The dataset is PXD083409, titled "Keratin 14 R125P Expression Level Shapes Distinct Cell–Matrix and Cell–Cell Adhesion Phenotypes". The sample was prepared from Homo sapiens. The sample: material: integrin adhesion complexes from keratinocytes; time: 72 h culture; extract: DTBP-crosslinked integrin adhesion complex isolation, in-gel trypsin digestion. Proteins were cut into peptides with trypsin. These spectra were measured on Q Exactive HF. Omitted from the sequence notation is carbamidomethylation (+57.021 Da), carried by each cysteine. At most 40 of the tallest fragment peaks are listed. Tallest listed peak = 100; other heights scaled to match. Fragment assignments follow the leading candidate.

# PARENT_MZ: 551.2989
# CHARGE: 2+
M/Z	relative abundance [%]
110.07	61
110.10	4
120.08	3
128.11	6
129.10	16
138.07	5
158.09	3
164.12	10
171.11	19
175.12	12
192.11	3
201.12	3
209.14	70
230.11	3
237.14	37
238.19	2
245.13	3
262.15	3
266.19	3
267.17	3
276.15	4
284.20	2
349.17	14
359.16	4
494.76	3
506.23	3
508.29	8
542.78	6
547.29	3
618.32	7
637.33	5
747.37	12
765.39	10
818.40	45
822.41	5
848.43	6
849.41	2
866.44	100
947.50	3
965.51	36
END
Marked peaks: 175.12 -> y1+; 547.29 -> y5+; 618.32 -> y6+; 747.37 -> y7+; 818.40 -> y8+; 284.20 -> b2+; 158.09 -> y1-NH3+; 266.19 -> b2-H2O+; 267.17 -> b2-NH3+; 128.11 -> a1+; 542.78 -> parent-NH3++
Proposed sequence: (+42.01)-LKAEATEAAR
ID confidence: 0.85
Other possibilities: -
Mods: acetylation on the N-terminus
Calculated mass: 1100.5826 Da
Cleavages seen: 5 of 9
Source protein: Plectin (PLEC, Q15149)
Position in protein: 2349-2358
Protein's organism: Homo sapiens
Observed mass: 1100.583 Da
Order taken from the database: L1-K2, T6-A9